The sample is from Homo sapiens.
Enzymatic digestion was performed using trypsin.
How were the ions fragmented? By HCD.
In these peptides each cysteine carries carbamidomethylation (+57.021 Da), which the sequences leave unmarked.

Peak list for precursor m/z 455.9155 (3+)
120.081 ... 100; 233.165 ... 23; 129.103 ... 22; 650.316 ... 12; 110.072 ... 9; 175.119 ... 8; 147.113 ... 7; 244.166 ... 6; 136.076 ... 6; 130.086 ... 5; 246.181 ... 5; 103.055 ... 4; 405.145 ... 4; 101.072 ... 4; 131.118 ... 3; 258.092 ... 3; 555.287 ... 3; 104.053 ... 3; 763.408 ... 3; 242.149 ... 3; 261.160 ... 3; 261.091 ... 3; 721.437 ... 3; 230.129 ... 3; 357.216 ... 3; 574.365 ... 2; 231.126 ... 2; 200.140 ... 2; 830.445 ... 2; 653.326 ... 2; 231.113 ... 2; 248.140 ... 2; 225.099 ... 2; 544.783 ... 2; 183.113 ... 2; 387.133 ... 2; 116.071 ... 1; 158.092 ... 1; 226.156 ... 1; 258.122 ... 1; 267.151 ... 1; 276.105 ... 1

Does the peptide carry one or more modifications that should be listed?
The answer is no.

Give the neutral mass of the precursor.
1364.725 Da, calculated as (m/z − 1.00728) × 3.

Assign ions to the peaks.
147.11 is y1, 244.17 is y2, 555.29 is y5, 830.45 is y7, 261.16 is b2, 129.10 is y1-H2O, 130.09 is y1-NH3, 226.16 is y2-H2O, 544.78 is y9-NH3++, 233.17 is a2, 225.10 is internal-HS, 242.15 is internal-LQ, 101.07 is immonium Q, 110.07 is immonium H, 120.08 is immonium F

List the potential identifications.
FLQFFKHSSPK
Confidence in the match: 0.99